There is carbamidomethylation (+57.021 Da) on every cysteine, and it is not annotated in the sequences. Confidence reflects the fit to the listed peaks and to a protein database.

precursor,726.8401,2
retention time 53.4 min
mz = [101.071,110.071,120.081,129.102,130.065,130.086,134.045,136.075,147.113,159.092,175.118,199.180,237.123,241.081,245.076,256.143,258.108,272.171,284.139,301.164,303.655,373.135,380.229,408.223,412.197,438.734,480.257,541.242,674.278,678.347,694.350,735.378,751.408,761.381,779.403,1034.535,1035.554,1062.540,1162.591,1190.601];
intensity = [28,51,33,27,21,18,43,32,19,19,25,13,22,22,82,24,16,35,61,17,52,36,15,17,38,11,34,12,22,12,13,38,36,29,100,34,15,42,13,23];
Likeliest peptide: RPPEPTTPWQED
Match confidence: 99%
Runners-up: -
Calculated monoisotopic mass: 1451.6681 Da; Precursor mass error: -1.7 ppm; Matched intensity: 47%; Bond coverage: 7 of 11; Organism: Homo sapiens; Neutral mass: 1451.666 Da; Residues the ladder does not order: R1-E4, P5-T6
Fragment matches:
101.071 imm(Q)
134.045 y1
159.092 imm(W)
245.076 y2-18
373.135 y3-18
412.197 internal PWQ
438.734 b8^2+
480.257 b4
541.242 internal PWQE
674.278 y5
678.347 b6
751.408 a7
761.381 b7-18
779.403 b7
1062.540 b9
1190.601 b10

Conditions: Organisms in this study: Caenorhabditis elegans and Homo sapiens. Proteins were subjected to digestion with trypsin. Mass spectrometer Q Exactive HF, fragmentation HCD.